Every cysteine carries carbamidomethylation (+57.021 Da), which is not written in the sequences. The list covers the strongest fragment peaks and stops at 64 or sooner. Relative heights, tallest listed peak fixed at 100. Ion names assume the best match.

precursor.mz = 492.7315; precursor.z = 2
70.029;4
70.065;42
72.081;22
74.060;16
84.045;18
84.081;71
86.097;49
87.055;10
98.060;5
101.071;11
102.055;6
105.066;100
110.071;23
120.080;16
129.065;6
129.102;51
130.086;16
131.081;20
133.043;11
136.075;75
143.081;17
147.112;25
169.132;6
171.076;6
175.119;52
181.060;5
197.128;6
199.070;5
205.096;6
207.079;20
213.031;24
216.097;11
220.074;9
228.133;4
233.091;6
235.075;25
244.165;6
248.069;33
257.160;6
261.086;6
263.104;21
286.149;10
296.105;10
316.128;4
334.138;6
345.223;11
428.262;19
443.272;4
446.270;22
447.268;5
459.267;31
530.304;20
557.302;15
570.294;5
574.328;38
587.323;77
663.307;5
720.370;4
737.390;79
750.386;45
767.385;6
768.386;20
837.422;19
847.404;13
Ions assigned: 175.119 -> y1+ +R, 459.267 -> y4+ +GVQ, 530.304 -> y5+ +A, 587.323 -> y6+ +G, 750.386 -> y7+ +Y, 837.422 -> y8+ +S, 235.075 -> b2+ +M[+15.9949]S, 286.149 -> y2-NH3+, 570.294 -> y6-NH3+, 171.076 -> b2-CH4SO+, 334.138 -> b3-CH4SO+, 207.079 -> a2+, 228.133 -> internal AGV, 72.081 -> Imm-V, 84.045 -> Imm-Q-NH3, 101.071 -> Imm-Q, 136.075 -> Imm-Y
Match: M[+15.9949]SYGAGVQR
How sure: 0.99
Molecular formula: C40H65N13O14S
Mass error: -1.0 ppm
Intensity explained: 33%
Backbone bonds with an ion: 6 of 8
From protein: 3'(2'),5'-bisphosphate nucleotidase 1 (MEDL_40143, A0A8S3TD23)
Location: 270-278
Neutral mass: 983.448 Da
Order not fixed by the main ion series: G6-Q8

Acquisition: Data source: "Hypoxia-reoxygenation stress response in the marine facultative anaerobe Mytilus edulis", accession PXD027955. Sample from Mytilus edulis. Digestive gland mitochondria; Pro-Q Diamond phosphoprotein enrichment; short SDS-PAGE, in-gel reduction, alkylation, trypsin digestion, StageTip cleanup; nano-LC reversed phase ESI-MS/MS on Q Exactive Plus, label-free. Sample details: material: digestive gland mitochondria; extract: phosphoprotein enrichment; treatment: normoxic control. Enzyme: trypsin.